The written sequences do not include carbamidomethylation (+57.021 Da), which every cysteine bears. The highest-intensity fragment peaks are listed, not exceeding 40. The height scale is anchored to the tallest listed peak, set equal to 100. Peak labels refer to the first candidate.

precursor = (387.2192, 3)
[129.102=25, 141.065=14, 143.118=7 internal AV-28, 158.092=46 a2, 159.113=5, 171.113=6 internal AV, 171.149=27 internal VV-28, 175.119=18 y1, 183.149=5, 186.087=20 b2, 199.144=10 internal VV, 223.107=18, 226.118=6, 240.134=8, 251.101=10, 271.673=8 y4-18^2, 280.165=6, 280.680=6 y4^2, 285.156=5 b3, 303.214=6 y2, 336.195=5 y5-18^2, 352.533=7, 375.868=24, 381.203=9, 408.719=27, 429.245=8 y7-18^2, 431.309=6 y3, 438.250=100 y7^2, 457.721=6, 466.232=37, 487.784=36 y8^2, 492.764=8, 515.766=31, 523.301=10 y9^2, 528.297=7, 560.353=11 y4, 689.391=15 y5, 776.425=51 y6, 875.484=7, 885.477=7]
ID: NAVVSEEKKR (confident, 99%)
Mods: none
Chemical formula: C48H86N16O17
Intensity explained: 60%
Backbone bonds with an ion: 9 of 9
Measured neutral mass: 1158.636 Da

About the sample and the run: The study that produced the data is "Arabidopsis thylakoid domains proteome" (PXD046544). Species of origin: Arabidopsis thaliana. The study maps the protein composition of thylakoid membrane domains (grana, grana margins or connecting domain, curvature, stroma lamellae) in Arabidopsis. Thylakoids were fractionated by digitonin solubilisation and differential centrifugation, and fractions were analysed by shotgun proteomics. The two runs here are a grana and a stroma lamellae fraction. Thylakoids from rosettes solubilised with digitonin, fractions pelleted by differential centrifugation; short SDS-PAGE, in-gel trypsin digestion; C18 nanoLC 60 min gradient, Q Exactive HF data-dependent MS/MS, iRT peptides spiked. Sample conditions: strain: Col-0; genotype: wild type; material: thylakoid stroma lamellae fraction. The protease here was trypsin. The method of fragmentation was HCD.